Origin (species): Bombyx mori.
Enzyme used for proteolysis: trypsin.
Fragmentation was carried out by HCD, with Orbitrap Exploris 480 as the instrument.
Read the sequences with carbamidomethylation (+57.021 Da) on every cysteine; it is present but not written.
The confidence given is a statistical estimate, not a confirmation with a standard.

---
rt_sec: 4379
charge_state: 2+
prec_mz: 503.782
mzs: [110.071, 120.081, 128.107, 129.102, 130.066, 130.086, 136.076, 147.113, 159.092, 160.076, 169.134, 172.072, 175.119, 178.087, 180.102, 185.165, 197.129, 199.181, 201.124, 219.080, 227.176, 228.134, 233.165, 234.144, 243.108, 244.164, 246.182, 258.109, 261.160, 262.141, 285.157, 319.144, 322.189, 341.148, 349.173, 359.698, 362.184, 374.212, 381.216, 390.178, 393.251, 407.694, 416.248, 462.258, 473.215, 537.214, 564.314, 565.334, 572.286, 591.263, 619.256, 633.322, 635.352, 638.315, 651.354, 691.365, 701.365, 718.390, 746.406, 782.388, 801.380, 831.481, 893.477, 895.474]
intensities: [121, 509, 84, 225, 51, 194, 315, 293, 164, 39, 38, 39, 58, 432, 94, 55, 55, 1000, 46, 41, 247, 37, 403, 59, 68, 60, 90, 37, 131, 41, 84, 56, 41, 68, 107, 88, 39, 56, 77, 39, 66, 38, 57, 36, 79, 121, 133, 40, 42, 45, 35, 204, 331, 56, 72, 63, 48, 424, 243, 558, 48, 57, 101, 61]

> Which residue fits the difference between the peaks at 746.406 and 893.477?
Difference 147.071, in line with phenylalanine (F) (residue mass 147.068).

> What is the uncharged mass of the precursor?
1005.549 Da [(m/z − 1.00728) × 2].

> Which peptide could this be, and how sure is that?
1. IFIGNLSDK: 0.99

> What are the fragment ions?
imm. F at 120.081; y1-H2O at 129.102; y1-NH3 at 130.086; y1 at 147.113; a2 at 233.165; b2 at 261.160; y2 at 262.141; internal IGN at 285.157; y3 at 349.173; y4 at 462.258; y6 at 633.322; y7 at 746.406; y8 at 893.477

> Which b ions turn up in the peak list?
b2.

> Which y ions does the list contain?
y1, y2, y3, y4, y6, y7 and y8.

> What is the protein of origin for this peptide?
Lark-PA (lark, Q5I7M6), residues 9 to 17.

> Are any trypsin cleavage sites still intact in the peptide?
Zero missed sites.